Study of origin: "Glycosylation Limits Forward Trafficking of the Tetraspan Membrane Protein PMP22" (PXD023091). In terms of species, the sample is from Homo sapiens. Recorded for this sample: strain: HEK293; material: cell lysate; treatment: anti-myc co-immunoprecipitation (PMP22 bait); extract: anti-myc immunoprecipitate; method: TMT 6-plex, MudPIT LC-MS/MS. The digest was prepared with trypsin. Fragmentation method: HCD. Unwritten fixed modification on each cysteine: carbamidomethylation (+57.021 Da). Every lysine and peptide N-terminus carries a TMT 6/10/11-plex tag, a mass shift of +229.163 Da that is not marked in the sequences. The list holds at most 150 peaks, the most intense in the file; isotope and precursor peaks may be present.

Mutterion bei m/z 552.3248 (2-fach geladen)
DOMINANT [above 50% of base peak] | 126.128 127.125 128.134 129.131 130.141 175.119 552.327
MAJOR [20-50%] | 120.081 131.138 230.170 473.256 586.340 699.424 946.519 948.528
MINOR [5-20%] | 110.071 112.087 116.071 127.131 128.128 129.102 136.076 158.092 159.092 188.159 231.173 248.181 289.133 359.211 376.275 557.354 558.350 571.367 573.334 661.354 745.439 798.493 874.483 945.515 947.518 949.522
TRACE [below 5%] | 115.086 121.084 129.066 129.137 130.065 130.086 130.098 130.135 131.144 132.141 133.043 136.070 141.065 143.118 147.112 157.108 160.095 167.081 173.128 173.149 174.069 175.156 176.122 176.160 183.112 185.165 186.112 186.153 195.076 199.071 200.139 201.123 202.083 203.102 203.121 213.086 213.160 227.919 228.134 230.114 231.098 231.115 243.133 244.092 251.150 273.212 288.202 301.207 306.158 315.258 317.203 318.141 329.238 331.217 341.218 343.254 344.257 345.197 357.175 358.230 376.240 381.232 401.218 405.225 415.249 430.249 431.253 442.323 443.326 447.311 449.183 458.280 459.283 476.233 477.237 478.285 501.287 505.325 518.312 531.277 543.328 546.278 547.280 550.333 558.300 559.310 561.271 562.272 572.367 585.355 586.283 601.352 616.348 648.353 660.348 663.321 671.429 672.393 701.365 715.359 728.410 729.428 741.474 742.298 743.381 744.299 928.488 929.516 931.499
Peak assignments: 112.087 is imm(R-NH3) | 126.128 is tag reporter | 127.125 is tag reporter | 127.131 is tag reporter | 128.128 is tag reporter | 128.134 is tag reporter | 129.131 is tag reporter | 129.137 is tag reporter | 130.135 is tag reporter | 130.141 is tag reporter | 131.138 is tag reporter | 131.144 is tag reporter | 132.141 is tag reporter M+1 | 157.108 is y(1)-H2O | 158.092 is y(1)-NH3 | 175.119 is y(1) | 176.122 is y(1) M+1 | 230.170 is whole tag | 231.173 is whole tag M+1 | 289.133 is y(2)-NH3 | 306.158 is y(2) | 331.217 is a(1) | 341.218 is internal NIL | 359.211 is b(1) | 405.225 is y(3) | 473.256 is b(2) | 501.287 is y(4)-NH3 | 518.312 is y(4) | 552.327 is precursor^2+ | 558.350 is a(3) | 586.340 is b(3) | 671.429 is a(4) | 699.424 is b(4) | 728.410 is y(6)-NH3 | 745.439 is y(6) | 798.493 is b(5)
First choice: ENILVMR (confident, 99%)
Modified residues: only the fixed ones
Chemical formula: C45[13C]4H87N12[15N]O13S
Monoisotopic mass: 1102.6372 Da
Share of listed intensity explained: 65%
Bond coverage: 6 of 6
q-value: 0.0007
From protein: Pre-mRNA-splicing regulator WTAP (WTAP, Q15007)
Species: Homo sapiens
Precursor neutral mass: 1102.635 Da
Order not shown by the fragments: none